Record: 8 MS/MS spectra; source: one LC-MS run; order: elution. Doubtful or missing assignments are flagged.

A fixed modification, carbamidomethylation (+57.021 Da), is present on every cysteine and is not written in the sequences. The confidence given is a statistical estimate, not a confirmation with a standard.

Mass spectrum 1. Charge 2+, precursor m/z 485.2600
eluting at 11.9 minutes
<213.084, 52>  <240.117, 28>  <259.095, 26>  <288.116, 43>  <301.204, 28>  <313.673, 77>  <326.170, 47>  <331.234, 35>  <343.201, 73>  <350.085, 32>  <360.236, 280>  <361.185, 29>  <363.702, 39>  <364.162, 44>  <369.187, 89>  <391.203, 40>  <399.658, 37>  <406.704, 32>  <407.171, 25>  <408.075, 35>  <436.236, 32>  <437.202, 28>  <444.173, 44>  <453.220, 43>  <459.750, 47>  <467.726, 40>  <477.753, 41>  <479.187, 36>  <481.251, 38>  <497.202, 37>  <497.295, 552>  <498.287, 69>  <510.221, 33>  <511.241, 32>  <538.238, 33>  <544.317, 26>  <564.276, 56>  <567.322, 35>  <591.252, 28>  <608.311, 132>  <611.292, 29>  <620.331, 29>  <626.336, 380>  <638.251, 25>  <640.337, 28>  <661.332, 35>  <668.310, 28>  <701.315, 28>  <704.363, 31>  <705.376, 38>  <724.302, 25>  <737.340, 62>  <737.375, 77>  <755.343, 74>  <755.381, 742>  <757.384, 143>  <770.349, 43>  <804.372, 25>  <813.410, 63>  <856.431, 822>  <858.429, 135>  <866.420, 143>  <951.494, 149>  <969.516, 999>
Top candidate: none found
Measured neutral mass: 968.505 Da

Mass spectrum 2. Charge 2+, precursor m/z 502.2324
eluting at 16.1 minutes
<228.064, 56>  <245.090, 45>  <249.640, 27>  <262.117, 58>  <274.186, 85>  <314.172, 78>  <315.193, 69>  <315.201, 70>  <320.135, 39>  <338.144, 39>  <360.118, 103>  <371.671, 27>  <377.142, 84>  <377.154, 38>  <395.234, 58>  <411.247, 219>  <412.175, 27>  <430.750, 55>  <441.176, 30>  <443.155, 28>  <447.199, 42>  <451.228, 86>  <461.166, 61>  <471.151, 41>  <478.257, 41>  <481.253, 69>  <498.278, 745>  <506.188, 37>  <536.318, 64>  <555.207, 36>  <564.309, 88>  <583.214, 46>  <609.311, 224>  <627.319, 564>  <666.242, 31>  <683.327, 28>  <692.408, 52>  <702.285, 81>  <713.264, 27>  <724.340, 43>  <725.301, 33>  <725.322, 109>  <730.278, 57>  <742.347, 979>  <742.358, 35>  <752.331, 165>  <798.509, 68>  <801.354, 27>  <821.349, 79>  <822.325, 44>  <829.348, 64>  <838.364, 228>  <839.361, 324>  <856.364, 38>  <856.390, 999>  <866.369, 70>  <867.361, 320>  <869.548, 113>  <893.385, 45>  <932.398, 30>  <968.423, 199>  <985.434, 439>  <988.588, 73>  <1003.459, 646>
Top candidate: unknown
Measured neutral mass: 1002.450 Da

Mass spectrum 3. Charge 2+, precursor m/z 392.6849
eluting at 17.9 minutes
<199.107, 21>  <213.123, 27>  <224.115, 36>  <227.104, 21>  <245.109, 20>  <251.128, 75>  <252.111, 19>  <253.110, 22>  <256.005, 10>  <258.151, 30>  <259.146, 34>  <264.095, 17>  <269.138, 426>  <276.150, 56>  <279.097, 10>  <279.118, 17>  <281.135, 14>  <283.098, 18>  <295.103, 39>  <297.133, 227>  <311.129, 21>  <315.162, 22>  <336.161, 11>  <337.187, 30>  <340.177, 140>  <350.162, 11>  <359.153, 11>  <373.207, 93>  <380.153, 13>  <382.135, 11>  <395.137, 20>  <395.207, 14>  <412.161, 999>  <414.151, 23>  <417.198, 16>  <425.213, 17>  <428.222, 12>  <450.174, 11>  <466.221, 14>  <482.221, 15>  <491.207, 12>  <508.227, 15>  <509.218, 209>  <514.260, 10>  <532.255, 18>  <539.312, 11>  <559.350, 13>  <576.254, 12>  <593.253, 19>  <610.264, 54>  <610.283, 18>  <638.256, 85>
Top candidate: no confident match
Measured neutral mass: 783.355 Da

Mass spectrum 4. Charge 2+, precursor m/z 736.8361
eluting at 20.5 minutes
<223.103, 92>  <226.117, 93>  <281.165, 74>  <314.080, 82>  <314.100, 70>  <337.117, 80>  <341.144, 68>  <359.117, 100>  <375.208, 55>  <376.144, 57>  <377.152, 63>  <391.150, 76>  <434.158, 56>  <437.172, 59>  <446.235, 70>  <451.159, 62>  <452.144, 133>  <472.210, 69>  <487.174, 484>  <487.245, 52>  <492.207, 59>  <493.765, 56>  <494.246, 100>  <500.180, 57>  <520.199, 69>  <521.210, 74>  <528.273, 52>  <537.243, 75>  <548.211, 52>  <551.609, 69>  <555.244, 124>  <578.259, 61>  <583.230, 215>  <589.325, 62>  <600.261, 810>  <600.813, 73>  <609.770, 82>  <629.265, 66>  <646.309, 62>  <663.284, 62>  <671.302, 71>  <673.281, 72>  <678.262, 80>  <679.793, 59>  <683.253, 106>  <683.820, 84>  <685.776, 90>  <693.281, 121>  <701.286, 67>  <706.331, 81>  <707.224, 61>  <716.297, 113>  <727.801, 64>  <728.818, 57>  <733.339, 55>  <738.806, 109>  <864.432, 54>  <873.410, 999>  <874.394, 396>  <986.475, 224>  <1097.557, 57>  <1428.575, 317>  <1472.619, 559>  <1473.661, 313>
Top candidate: none found
Measured neutral mass: 1471.658 Da

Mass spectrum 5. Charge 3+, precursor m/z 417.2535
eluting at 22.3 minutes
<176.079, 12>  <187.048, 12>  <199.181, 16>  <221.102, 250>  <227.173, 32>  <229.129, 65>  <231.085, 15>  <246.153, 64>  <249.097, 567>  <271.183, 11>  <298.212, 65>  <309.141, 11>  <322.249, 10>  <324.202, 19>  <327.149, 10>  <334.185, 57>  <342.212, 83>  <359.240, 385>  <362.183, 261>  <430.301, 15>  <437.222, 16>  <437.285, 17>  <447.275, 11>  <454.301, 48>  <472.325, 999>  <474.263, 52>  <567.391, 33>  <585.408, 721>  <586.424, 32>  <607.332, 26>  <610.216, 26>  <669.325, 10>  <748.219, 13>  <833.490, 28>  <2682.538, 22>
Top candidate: LVGGRSLLHAAR
Match confidence: outside chance
Measured neutral mass: 1248.739 Da
Labelled peaks: 229.129 -> y2-NH3; 246.153 -> y2; 342.212 -> b7 2+; 437.222 -> y4-NH3

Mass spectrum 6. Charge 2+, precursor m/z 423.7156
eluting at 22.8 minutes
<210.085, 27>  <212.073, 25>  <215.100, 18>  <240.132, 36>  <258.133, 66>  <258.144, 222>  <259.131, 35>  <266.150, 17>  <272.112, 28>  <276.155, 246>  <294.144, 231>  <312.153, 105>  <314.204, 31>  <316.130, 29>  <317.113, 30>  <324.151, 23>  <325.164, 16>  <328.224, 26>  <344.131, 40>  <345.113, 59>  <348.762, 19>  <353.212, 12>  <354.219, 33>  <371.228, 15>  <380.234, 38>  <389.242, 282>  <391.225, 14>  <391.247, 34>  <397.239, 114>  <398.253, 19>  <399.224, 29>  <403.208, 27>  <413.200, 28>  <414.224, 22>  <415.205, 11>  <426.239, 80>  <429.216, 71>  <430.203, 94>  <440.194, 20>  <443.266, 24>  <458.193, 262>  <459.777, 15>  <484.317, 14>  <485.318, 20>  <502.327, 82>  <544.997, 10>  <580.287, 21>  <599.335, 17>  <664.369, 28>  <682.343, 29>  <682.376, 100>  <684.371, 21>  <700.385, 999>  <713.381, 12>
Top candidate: unknown
Measured neutral mass: 845.417 Da

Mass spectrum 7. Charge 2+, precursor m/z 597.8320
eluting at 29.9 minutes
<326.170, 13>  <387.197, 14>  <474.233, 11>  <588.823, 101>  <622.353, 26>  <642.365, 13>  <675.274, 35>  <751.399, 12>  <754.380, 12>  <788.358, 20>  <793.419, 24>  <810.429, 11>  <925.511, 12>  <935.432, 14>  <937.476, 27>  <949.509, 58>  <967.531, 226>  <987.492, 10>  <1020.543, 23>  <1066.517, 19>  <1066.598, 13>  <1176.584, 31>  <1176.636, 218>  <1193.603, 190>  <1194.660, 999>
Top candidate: unassigned
Measured neutral mass: 1193.649 Da

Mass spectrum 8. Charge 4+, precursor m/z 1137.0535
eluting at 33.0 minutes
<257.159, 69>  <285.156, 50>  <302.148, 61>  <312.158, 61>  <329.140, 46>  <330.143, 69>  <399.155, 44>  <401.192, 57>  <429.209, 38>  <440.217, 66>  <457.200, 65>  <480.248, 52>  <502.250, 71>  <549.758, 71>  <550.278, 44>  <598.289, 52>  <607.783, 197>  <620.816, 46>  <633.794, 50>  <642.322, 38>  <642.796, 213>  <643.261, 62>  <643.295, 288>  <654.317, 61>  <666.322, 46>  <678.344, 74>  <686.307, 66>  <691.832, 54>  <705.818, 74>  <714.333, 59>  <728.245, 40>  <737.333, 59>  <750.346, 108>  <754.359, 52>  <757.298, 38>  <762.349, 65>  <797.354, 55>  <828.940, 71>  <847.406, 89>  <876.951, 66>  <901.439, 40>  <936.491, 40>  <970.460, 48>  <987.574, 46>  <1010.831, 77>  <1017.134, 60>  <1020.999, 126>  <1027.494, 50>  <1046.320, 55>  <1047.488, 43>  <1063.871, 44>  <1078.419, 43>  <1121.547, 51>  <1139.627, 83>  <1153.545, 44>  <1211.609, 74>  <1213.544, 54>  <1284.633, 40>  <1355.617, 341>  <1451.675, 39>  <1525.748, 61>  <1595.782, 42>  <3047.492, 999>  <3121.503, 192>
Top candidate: unassigned
Measured neutral mass: 4544.185 Da

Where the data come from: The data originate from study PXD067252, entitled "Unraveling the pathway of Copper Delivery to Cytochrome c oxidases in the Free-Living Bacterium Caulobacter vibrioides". Species of origin: Caulobacter vibrioides NA1000. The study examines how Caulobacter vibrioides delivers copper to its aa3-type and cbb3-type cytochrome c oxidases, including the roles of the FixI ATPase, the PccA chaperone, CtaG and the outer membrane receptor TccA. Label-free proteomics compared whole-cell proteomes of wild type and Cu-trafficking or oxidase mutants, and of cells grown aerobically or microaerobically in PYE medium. The sample: strain: NA1000; material: whole cells. Digest: trypsin. Measured on timsTOF Pro.